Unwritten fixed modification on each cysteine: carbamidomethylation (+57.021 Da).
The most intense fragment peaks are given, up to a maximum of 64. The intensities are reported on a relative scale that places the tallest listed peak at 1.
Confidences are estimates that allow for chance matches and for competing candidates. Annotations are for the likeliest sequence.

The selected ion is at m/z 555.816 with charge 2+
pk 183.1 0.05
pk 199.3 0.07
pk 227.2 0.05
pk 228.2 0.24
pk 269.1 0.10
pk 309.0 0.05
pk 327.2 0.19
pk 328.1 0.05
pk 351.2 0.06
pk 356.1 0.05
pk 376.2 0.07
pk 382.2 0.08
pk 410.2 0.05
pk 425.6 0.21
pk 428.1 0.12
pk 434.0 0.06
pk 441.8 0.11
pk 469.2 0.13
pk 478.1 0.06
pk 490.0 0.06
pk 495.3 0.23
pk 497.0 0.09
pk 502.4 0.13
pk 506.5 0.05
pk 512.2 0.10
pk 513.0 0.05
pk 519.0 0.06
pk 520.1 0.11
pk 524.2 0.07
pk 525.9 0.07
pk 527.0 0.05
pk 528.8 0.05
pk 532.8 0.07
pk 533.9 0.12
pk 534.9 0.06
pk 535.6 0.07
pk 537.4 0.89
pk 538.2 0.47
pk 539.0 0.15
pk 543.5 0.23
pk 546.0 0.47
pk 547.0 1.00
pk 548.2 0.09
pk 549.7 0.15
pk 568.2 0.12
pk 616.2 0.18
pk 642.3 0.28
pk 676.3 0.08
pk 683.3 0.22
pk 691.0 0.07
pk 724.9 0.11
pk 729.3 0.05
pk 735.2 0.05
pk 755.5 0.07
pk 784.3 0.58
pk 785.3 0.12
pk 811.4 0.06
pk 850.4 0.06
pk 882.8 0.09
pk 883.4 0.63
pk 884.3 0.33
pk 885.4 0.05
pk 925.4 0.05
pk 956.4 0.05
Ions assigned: 269.1 is y2 +NK[Label:13C(6)15N(2)]; 382.2 is y3 +I; 568.2 is y5 +SV; 683.3 is y6 +D; 784.3 is y7 +T; 883.4 is y8 +V; 228.2 is b2 +LN; 327.2 is b3 +V; 428.1 is b4 +T; 729.3 is b7 +DSV; 956.4 is b9 +IN; 309.0 is b3-H2O; 410.2 is b4-H2O; 547.0 is prec-H2O++; 785.3 is y7 M+1; 884.3 is y8 M+1
Best match: LNVTDSVINK[Label:13C(6)15N(2)]
ID confidence: fairly high, 95%
Molecular formula: C41[13C]6H83N11[15N]2O17 | Cleavages seen: 7 of 9 | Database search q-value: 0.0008 | Source protein: Serine/threonine-protein kinase RIO1 (RIOK1, Q9BRS2) | Organism: Homo sapiens | Order not fixed by the main ion series: L1-N2, S6-V7

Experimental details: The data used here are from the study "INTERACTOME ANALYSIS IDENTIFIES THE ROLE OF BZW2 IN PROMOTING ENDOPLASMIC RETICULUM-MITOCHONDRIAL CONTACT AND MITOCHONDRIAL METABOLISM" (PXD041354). Organism(s): Homo sapiens. Recorded for this sample: strain: HEK293; material: cells; genotype: stable BZW2 expression; extract: anti-FLAG immunoprecipitation. Protein digestion was performed with trypsin. Which instrument and fragmentation? Orbitrap Fusion and CID. Low-resolution MS/MS; allow 0.5 m/z on fragment masses.